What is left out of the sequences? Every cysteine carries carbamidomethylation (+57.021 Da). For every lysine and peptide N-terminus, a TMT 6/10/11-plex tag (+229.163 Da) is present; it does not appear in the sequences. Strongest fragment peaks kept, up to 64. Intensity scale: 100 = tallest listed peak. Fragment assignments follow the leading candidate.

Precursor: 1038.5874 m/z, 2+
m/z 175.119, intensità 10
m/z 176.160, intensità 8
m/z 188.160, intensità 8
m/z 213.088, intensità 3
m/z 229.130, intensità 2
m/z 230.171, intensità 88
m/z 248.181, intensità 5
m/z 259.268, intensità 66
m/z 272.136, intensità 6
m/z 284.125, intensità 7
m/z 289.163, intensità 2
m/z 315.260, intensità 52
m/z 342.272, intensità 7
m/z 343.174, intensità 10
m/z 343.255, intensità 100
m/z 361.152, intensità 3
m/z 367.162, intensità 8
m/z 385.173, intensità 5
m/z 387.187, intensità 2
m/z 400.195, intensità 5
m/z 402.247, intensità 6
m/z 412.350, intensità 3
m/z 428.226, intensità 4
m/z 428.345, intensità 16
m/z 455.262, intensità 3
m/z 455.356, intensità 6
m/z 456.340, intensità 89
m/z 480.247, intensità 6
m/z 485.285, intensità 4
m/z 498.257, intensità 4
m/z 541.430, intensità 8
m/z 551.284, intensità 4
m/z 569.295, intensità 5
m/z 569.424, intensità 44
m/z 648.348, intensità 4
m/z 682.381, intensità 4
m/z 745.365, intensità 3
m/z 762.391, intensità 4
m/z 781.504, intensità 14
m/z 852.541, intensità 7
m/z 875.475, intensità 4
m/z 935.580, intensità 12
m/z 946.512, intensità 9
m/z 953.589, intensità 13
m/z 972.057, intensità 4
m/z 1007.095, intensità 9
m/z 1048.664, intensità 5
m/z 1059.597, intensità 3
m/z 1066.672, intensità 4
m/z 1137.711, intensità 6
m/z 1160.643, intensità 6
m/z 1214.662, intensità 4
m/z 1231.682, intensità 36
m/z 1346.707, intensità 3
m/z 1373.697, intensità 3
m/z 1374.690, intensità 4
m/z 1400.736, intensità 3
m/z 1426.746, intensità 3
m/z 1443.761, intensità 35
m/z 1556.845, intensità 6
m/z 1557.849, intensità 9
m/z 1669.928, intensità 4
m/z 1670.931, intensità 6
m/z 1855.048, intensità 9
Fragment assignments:
175.119,y1 +R
289.163,y2 +N
402.247,y3 +L
648.348,y11 2+
343.255,b1 +I
456.340,b2 +I
569.424,b3 +L
781.504,b5 +PD
852.541,b6 +A
953.589,b7 +T
1066.672,b8 +I
1137.711,b9 +A
272.136,y2-NH3
485.285,y4-CH4SO
762.391,y6-CH4SO
875.475,y7-CH4SO
946.512,y8-CH4SO
1059.597,y9-CH4SO
1160.643,y10-CH4SO
1231.682,y11-CH4SO
1346.707,y12-CH4SO
1443.761,y13-CH4SO
1556.845,y14-CH4SO
1669.928,y15-CH4SO
935.580,b7-H2O
1048.664,b8-H2O
315.260,a1
428.345,a2
541.430,a3
213.088,int PD
284.125,int PDA
385.173,int PDAT
498.257,int PDATI
569.295,int PDATIA
230.171,intact tag
1557.849,y14-CH4SO isotope
1670.931,y15-CH4SO isotope
Putative peptide: IILPDATIALNYM[Oxidation]LNR
Confidence: secure
Lower-ranked matches: nothing close
Chemical formula: C91[13C]4H159N22[15N]O26S
Theoretical neutral mass: 2075.1652 Da
Intensity explained: 76%
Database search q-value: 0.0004
Measured neutral mass: 2075.160 Da
Residues whose order the peaks leave open: P4-D5, L10-M13

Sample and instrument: Sample organism: Bacillus subtilis PY79. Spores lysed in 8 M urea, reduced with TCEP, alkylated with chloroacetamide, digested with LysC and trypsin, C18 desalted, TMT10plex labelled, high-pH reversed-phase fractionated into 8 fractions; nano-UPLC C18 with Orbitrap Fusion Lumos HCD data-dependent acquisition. Sample details: strain: PY79; material: mature spores; extract: high pH reversed-phase peptide fraction; fraction: 7. The proteins had been digested by trypsin.